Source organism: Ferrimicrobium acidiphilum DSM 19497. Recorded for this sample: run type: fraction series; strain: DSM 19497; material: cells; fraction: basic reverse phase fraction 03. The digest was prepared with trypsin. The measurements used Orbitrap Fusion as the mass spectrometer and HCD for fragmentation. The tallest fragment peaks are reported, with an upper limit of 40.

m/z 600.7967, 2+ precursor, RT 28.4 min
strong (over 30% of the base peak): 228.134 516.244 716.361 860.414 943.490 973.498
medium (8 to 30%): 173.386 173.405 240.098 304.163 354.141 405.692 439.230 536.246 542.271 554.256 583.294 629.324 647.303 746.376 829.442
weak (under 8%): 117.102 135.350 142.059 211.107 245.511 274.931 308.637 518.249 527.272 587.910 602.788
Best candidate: EQGGLSLPDER (0.99)
Modified residues: none
Formula: C49H81N15O20
Explained intensity: 47%
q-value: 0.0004
Protein's organism: Ferrimicrobium acidiphilum
Marked peaks:
ion	m/z
y4	516.244
y6	716.361
y9	943.490
internal GGL	228.134
y5	629.324
b4-H2O	354.141
y2	304.163
b2-H2O	240.098
b6-H2O	554.256
y7	829.442
y10-H2O²⁺	527.272